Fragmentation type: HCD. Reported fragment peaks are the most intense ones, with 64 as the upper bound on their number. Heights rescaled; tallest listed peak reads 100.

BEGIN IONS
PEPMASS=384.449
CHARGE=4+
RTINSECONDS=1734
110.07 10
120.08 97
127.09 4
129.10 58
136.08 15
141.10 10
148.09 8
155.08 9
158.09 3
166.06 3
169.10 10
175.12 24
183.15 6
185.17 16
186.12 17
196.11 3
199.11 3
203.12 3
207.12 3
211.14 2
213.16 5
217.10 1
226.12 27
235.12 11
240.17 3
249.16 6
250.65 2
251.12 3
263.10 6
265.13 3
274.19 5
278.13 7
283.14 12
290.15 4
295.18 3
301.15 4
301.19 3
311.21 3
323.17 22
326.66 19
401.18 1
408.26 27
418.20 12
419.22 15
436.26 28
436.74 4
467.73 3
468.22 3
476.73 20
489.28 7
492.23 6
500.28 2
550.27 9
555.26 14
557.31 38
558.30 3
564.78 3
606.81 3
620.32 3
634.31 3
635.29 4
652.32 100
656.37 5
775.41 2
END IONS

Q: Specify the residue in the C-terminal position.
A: R, that is, arginine.

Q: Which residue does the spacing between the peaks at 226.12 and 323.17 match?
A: That is a gap of 97.05, so it matches proline (P) (residue mass 97.05).

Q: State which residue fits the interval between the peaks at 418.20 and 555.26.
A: The difference is 137.06, which corresponds to histidine (H), residue mass 137.06.

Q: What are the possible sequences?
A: PAGPLFN(deam)GKPHQDR, 99%

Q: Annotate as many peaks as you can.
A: 175.12 -> y1, 290.15 -> y2, 418.20 -> y3, 555.26 -> y4, 278.13 -> y4++, 652.32 -> y5, 326.66 -> y5++, 419.22 -> y7++, 476.73 -> y8++, 550.27 -> y9++, 606.81 -> y10++, 169.10 -> b2, 226.12 -> b3, 323.17 -> b4, 436.26 -> b5, 158.09 -> y1-NH3, 401.18 -> y3-NH3, 634.31 -> y5-H2O, 635.29 -> y5-NH3, 467.73 -> y8-H2O++, 468.22 -> y8-NH3++, 141.10 -> a2, 295.18 -> a4, 408.26 -> a5, 127.09 -> GP-CO internal, 155.08 -> GP internal, 183.15 -> PL-CO internal, 186.12 -> GK internal, 207.12 -> PH-CO internal, 211.14 -> PL internal, 235.12 -> PH internal, 263.10 -> FN(deam) internal, 301.15 -> N(deam)GK internal, 110.07 -> H immonium, 120.08 -> F immonium

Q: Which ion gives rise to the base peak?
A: The peak at m/z 652.32 belongs to y5, i.e. the last 5 residues (PHQDR), charge 1+.

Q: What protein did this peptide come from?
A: Lipase member H (LIPH, Q8WWY8), residues 179 to 192.

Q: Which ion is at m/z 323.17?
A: Ion: b4. m/z: 323.17. Corresponds to the first 4 residues (PAGP), charge 1+.

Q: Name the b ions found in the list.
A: b2, b3, b4 and b5.